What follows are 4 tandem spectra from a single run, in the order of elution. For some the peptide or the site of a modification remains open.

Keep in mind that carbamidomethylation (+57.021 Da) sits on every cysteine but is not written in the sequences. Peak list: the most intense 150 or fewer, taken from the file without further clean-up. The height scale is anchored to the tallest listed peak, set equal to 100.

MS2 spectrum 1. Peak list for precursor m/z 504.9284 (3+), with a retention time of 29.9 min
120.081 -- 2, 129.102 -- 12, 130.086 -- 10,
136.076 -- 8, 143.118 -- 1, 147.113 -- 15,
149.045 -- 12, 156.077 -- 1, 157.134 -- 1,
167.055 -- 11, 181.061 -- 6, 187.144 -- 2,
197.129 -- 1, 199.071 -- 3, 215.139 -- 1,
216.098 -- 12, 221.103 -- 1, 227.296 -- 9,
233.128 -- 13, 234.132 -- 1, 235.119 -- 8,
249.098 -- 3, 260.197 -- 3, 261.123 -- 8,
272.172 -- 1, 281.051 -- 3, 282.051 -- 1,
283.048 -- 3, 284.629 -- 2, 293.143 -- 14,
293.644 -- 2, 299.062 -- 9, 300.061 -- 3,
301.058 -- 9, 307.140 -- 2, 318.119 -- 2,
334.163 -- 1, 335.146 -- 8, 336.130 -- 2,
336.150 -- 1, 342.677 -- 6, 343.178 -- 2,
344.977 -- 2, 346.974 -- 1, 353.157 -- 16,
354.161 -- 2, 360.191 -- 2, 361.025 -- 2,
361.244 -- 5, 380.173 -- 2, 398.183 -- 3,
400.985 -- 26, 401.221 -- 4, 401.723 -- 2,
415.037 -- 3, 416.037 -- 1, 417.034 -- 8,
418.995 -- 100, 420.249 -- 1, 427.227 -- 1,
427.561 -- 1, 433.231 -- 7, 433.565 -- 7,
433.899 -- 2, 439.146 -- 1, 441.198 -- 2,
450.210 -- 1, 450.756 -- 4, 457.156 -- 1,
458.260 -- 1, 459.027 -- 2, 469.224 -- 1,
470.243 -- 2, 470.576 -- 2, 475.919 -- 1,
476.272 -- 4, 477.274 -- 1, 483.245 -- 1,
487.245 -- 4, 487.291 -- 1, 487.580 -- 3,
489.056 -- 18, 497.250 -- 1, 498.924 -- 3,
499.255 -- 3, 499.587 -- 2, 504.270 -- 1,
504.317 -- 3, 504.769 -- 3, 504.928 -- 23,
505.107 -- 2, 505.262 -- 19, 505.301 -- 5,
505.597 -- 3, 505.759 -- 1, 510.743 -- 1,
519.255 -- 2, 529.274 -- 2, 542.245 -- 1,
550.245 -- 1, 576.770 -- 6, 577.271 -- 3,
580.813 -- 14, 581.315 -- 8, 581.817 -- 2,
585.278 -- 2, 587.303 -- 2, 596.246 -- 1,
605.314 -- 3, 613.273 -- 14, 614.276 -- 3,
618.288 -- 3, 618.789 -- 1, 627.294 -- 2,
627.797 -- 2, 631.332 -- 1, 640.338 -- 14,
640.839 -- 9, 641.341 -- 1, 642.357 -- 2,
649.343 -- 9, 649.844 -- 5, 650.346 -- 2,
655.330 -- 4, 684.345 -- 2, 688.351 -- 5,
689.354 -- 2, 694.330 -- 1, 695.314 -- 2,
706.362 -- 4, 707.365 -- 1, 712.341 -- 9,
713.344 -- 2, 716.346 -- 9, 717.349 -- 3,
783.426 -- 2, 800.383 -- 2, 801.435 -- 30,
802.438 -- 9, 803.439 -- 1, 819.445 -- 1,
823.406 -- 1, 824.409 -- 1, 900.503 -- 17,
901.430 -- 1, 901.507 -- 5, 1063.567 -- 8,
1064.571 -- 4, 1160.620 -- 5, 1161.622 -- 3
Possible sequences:
  SQHPYVLT[-18.0106]EDTLK [70%]
Peak identities:
- y1-18, 129.10
- y1-17, 130.09
- imm. Y, 136.08
- y1, 147.11
- int. TL-28, 187.14
- int. LT[-18.0106], 197.13
- b2-17, 199.07
- int. TL, 215.14
- b2, 216.10
- int. PY-28, 233.13
- int. PY-28 13C, 234.13
- int. HP, 235.12
- y2, 260.20
- int. PY, 261.12
- b5^2, 307.14
- b3-18, 335.15
- b3-17, 336.13
- b3-18 13C, 336.15
- b3, 353.16
- b3 13C, 354.16
- int. PYV, 360.19
- y3, 361.24
- int. HPY, 398.18
- y7^2, 401.22
- y7^2 13C, 401.72
- y11^3, 433.23
- y11^3 13C, 433.57
- y11^3 13C2, 433.90
- int. LT[-18.0106]ED, 441.20
- b4, 450.21
- y8^2, 450.76
- y4-18, 458.26
- y12^3, 475.92
- y4, 476.27
- y4 13C, 477.27
- int. HPYV, 497.25
- parent-18^3, 498.92
- parent-17^3, 499.26
- parent-17^3 13C, 499.59
- parent^3, 504.93
- parent^3 13C, 505.26
- parent^3 13C2, 505.60
- b9-17^2, 510.74
- b9^2, 519.26
- b10^2, 576.77
- b10^2 13C, 577.27
- y10^2, 580.81
- y10^2 13C, 581.32
- y10^2 13C2, 581.82
- a5, 585.28
- y5-18, 587.30
- b5-17, 596.25
- y5, 605.31
- b5, 613.27
- b5 13C, 614.28
- b11-18^2, 618.29
- b11-18^2 13C, 618.79
- b11^2, 627.29
- b11^2 13C, 627.80
- y11-18^2, 640.34
- y11-18^2 13C, 640.84
- y11-18^2 13C2, 641.34
- y11^2, 649.34
- y11^2 13C, 649.84
- y11^2 13C2, 650.35
- a6, 684.35
- y6, 688.35
- y6 13C, 689.35
- b6-18, 694.33
- b6-17, 695.31
- b6, 712.34
- b6 13C, 713.34
- y7-18, 783.43
- y7, 801.44
- y7 13C, 802.44
- y7 13C2, 803.44
- y8, 900.50
- y8 13C, 901.51
- y9, 1063.57
- y9 13C, 1064.57
- y10, 1160.62
- y10 13C, 1161.62

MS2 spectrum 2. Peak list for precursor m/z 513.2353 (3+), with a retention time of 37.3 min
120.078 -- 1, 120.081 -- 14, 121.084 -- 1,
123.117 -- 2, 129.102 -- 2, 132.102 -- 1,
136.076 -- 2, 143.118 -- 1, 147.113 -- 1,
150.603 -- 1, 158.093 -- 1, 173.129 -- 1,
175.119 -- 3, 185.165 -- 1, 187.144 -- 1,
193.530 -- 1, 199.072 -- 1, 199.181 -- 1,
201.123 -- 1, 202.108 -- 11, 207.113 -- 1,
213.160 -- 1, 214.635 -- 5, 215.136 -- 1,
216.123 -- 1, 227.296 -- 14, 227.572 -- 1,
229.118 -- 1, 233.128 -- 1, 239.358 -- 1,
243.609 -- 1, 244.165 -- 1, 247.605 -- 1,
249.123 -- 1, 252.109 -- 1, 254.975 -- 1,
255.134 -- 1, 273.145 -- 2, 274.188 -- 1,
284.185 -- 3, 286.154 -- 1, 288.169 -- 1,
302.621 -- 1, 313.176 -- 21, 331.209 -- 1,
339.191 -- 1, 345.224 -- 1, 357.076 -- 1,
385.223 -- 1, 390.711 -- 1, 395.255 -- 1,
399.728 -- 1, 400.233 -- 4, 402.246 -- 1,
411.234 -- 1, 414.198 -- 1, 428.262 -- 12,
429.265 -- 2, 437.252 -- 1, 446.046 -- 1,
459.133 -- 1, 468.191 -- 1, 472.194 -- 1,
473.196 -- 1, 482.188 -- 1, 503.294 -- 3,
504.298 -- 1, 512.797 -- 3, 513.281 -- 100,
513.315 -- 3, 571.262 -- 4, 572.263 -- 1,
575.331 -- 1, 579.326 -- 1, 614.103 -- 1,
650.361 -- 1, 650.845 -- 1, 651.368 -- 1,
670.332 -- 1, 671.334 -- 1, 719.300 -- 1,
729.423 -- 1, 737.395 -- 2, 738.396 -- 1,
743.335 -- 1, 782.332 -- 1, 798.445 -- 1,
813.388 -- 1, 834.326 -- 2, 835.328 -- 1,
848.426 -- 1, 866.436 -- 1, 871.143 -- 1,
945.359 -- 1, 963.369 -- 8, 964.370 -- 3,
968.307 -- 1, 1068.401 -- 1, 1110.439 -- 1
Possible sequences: unidentified

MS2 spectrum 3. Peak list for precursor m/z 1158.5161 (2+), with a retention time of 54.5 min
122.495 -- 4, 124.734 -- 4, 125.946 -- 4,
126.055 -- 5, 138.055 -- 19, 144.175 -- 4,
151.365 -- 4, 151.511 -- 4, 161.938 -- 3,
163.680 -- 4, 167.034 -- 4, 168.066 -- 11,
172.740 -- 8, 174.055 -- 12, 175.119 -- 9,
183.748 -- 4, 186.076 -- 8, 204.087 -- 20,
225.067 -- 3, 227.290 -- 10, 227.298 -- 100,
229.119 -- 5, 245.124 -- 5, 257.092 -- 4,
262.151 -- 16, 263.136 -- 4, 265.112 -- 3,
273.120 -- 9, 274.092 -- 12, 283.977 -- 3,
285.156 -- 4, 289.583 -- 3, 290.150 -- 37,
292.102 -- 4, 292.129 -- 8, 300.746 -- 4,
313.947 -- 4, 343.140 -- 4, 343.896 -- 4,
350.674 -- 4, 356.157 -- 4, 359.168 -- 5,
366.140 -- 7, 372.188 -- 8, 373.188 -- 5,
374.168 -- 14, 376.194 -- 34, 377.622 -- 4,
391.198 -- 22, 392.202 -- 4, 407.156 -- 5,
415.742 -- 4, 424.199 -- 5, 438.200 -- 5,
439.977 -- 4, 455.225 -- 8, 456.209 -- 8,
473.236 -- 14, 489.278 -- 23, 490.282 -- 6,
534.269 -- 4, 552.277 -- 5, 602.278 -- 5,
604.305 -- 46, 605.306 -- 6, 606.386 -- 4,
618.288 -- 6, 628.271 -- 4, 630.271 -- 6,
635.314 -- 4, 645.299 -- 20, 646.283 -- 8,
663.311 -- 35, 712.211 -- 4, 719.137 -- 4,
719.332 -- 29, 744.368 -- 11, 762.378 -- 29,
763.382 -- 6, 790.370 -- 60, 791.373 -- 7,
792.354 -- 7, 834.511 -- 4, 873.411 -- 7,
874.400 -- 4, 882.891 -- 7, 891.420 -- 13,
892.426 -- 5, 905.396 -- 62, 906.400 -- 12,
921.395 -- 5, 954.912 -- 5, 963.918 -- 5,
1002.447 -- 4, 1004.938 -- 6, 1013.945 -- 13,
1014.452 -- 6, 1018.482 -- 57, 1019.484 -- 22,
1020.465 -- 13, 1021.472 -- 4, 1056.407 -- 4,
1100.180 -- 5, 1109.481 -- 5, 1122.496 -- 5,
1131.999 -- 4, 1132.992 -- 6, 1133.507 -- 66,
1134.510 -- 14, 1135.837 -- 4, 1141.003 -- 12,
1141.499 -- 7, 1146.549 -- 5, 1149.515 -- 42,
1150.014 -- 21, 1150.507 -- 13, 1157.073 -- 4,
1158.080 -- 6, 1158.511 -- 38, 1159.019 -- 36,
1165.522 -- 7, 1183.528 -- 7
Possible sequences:
  VW[+3.9949]TSGQVEEYDLDADDINSR [90%]
PTMs: oxidation to kynurenine on W2 | Theoretical neutral mass: 2315.0190 Da | Explained intensity: 65% | Protein match: Aquaporin-1 (AQP1, P29972) | Organism: Homo sapiens
Peak identities:
- y1, 175.12
- int. VE, 229.12
- y2-17, 245.12
- y2, 262.15
- int. SGQ, 273.12
- int. GQV, 285.16
- b2, 290.15
- int. W[+3.9949]T, 292.13
- y3-17, 359.17
- int. SGQV, 372.19
- int. TSGQ, 374.17
- y3, 376.19
- b3, 391.20
- b3 13C, 392.20
- y4, 489.28
- y4 13C, 490.28
- y5, 604.31
- y5 13C, 605.31
- a6, 635.31
- b6-18, 645.30
- b6-17, 646.28
- b6, 663.31
- y6, 719.33
- b7-18, 744.37
- b7, 762.38
- b7 13C, 763.38
- y7, 790.37
- y7 13C, 791.37
- b8-18, 873.41
- b8-17, 874.40
- b8, 891.42
- b8 13C, 892.43
- y8, 905.40
- y8 13C, 906.40
- y17-17^2, 954.91
- b9-18, 1002.45
- y18-18^2, 1004.94
- y18^2, 1013.95
- y18^2 13C, 1014.45
- y9, 1018.48
- y9 13C, 1019.48
- b9, 1020.47
- b9 13C, 1021.47
- y10, 1133.51
- y10 13C, 1134.51
- parent-18^2, 1149.52
- parent-18^2 13C, 1150.01
- parent-18^2 13C2, 1150.51
- parent^2, 1158.51
- parent^2 13C, 1159.02
- b10-18, 1165.52
- b10, 1183.53

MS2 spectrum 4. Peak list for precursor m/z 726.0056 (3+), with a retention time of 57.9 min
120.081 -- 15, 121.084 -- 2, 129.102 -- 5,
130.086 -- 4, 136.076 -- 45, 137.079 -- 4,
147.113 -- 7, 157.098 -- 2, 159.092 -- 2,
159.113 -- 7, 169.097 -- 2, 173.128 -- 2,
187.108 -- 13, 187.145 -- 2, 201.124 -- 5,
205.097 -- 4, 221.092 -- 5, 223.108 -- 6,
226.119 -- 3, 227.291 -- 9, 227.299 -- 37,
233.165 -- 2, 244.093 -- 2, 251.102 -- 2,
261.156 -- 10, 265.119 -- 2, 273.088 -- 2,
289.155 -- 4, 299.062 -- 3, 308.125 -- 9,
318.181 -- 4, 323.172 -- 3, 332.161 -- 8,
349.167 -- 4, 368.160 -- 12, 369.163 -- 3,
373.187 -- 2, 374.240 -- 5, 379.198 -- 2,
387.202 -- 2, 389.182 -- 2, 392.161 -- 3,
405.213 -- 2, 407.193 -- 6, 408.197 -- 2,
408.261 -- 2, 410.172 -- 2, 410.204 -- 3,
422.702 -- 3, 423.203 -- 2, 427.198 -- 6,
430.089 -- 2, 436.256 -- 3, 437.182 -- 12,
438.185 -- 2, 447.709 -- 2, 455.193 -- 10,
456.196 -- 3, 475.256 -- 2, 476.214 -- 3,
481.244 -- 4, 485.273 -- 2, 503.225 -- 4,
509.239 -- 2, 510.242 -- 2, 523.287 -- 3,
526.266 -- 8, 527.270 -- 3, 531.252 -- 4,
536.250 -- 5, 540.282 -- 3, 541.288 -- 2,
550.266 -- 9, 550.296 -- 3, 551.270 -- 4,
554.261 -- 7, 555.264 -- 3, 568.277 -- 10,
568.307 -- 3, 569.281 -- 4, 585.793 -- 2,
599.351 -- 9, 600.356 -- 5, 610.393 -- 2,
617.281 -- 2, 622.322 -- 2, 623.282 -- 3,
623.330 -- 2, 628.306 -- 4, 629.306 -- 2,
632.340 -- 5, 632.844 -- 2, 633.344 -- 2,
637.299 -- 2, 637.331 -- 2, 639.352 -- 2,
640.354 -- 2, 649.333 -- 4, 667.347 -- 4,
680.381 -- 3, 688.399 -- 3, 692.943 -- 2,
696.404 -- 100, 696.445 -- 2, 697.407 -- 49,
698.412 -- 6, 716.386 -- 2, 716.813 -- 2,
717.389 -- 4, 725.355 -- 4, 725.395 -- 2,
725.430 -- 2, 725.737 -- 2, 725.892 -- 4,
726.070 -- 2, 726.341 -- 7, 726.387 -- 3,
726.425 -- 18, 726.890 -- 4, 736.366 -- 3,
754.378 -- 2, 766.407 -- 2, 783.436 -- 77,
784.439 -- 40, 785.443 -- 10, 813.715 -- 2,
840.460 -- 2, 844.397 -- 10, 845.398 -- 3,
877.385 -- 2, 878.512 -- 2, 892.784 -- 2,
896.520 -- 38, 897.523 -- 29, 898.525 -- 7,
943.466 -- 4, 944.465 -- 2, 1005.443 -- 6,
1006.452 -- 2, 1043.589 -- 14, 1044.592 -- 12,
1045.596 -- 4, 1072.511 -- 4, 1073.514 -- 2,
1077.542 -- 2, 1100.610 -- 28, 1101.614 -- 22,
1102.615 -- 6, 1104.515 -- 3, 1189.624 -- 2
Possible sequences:
  YGGLHFSDQVEVFS[-18.0106]PPGSDR [40%]
Peak identities:
- imm. F, 120.08
- imm. F 13C, 121.08
- imm. Y, 136.08
- imm. Y 13C, 137.08
- b2, 221.09
- y7^2, 349.17
- b4-18, 373.19
- y8^2, 422.70
- y8^2 13C, 423.20
- b9^2, 503.23
- y5, 531.25
- b11^2, 617.28
- y6, 628.31
- y6 13C, 629.31
- y8, 844.40
- y8 13C, 845.40
- b8, 877.39
- y9, 943.47
- y9 13C, 944.47
- b9, 1005.44
- b9 13C, 1006.45
- y10, 1072.51
- y10 13C, 1073.51
- b10, 1104.52

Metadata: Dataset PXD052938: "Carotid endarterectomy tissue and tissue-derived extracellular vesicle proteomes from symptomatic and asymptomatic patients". Sampled organism(s): Homo sapiens. Carotid endarterectomy specimens from symptomatic and asymptomatic patients were dissected into the maximally diseased plaque zone and adjacent marginal zones. Extracellular vesicles were isolated from each region and profiled by label-free proteomics alongside a subset of intact tissues. The aim is to see how the plaque vesicle proteome differs by symptom status and tissue region. Enzymatic digestion was performed using trypsin. Acquisition details: instrument Orbitrap Exploris 480, fragmentation HCD.